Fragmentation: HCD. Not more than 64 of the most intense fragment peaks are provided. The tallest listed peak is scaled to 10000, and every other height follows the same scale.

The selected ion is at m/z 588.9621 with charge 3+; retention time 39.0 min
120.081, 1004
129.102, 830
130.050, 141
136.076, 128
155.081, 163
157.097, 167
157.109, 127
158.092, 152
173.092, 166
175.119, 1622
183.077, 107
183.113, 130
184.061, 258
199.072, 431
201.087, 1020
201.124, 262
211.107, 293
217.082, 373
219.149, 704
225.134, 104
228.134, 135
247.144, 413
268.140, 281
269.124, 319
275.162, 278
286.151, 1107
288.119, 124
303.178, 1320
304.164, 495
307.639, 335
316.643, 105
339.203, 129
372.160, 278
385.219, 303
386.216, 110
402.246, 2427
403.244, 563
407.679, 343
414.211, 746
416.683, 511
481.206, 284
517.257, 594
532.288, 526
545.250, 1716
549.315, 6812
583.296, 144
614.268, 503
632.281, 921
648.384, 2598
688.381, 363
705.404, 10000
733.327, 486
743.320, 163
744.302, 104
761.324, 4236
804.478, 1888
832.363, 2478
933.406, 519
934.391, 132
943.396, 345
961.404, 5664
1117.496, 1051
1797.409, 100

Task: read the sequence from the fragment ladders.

The precursor is at m/z 588.9621, its charge is 3+, and its neutral mass is 1763.864 Da.

The y series is read from the C-terminus and starts from water plus a proton (19.018):
y1 175.119: +156.101 = R
y2 303.178: +128.059 = Q
y3 402.246: +99.068 = V
y4 549.315: +147.069 = F
y5 648.384: +99.069 = V
y6 705.404: +57.020 = G
y7 804.478: +99.074 = V
How far from the last y ion to MH+? 960.39 = a gap, left open

Reading the b ions from the N-terminus, with a proton (1.007) as the start:
b2 286.151: +285.144 = perhaps E + R, or V + W (order unknown)
b3 414.211: +128.060 = Q
b4 545.250: +131.039 = M
b5 632.281: +87.031 = S
b6 761.324: +129.043 = E
b7 832.363: +71.039 = A
b8 961.404: +129.041 = E
b ion 1117.496: +156.092 = perhaps R, or G + V (order unknown)

That gives {285.144}QMSEAEVGVFVQR; these steps do not settle the rest.

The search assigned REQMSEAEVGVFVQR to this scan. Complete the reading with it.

Gap 285.144 -> RE (285.144)
The whole peptide comes to 1763.862 Da, against 1763.864 measured.

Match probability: 99%
Interpreted peaks:
m/z 120.08: F immonium
m/z 129.10: internal-VG-CO
m/z 157.10: internal-VG
m/z 157.11: y1-H2O
m/z 158.09: y1-NH3
m/z 173.09: internal-EA-CO
m/z 175.12: y1
m/z 183.08: internal-EA-H2O
m/z 199.07: internal-SE-H2O
m/z 201.09: internal-EA
m/z 217.08: internal-SE
m/z 219.15: internal-VF-CO
m/z 228.13: internal-VQ
m/z 247.14: internal-VF
m/z 268.14: b2-H2O
m/z 269.12: b2-NH3
m/z 275.16: y4++
m/z 286.15: b2
m/z 288.12: internal-SEA
m/z 303.18: y2
m/z 304.16: internal-GVF
m/z 307.64: b5-H2O++
m/z 316.64: b5++
m/z 372.16: b6-H2O++
m/z 385.22: y3-NH3
m/z 386.22: a3
m/z 402.25: y3
m/z 407.68: b7-H2O++
m/z 414.21: b3
m/z 416.68: b7++
m/z 481.21: b8++
m/z 517.26: a4
m/z 532.29: y4-NH3
m/z 545.25: b4
m/z 549.32: y4
m/z 614.27: b5-H2O
m/z 632.28: b5
m/z 648.38: y5
m/z 688.38: y6-NH3
m/z 705.40: y6
m/z 733.33: a6
m/z 743.32: b6-H2O
m/z 744.30: b6-NH3
m/z 761.32: b6
m/z 804.48: y7
m/z 832.36: b7
m/z 933.41: a8
m/z 943.40: b8-H2O
m/z 961.40: b8
m/z 1117.50: b10